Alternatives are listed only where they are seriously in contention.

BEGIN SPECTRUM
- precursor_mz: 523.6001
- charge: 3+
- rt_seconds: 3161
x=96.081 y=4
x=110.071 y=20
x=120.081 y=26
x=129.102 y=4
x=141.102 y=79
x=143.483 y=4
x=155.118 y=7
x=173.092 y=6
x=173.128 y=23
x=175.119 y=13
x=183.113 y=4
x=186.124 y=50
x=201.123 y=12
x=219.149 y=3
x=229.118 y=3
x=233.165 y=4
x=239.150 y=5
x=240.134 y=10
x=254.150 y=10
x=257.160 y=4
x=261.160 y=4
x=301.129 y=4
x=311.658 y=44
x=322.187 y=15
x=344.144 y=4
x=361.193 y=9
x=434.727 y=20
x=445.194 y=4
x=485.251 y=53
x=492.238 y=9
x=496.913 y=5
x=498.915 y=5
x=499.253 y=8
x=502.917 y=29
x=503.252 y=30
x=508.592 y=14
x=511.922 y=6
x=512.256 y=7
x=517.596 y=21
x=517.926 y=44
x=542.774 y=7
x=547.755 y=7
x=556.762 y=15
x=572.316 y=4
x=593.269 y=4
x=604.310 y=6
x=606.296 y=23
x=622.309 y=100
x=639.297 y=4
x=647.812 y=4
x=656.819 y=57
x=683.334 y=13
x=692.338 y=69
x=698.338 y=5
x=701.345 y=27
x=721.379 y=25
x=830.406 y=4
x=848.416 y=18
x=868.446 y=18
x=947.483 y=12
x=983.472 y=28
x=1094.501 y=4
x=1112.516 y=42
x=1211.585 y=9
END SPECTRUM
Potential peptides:
1. K[Carbamidomethyl]ATVEDFVHYFR - 55%
2. [Carbamidomethyl]-KATVEDFVHYFR - 35%
Peaks accounted for for the first candidate: 110.071 [imm H]; 120.081 [b2-18^2+]; 173.092 [internal AT]; 173.128 [internal TV-28]; 175.119 [y1]; 183.113 [internal TV-18]; 201.123 [internal TV]; 229.118 [internal VE]; 239.150 [b2-18]; 240.134 [b2-17]; 257.160 [b2]; 301.129 [internal HY]; 311.658 [y4^2+]; 322.187 [y2]; 344.144 [internal VED]; 361.193 [y5^2+]; 434.727 [y6^2+]; 445.194 [internal TVED]; 485.251 [y3]; 492.238 [y7^2+]; 517.596 [precursor-18^3+]; 517.926 [precursor-17^3+]; 542.774 [b9^2+]; 547.755 [y8-18^2+]; 556.762 [y8^2+]; 606.296 [y9^2+]; 622.309 [y4]; 647.812 [y10-18^2+]; 656.819 [y10^2+]; 683.334 [b6-18]; 692.338 [y11^2+]; 701.345 [b6]; 721.379 [y5]; 830.406 [b7-18]; 848.416 [b7]; 868.446 [y6]; 947.483 [b8]; 983.472 [y7]; 1094.501 [y8-18]; 1112.516 [y8]; 1211.585 [y9]

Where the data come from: The sample under study is from Caenorhabditis elegans. Experimental condition: treatment: BS3 cross-linking; dose: 0.5 mM BS3; extract: in-gel trypsin digest of cross-linked bands. Peptides were generated by digestion with trypsin. Instrument: Orbitrap Ascend.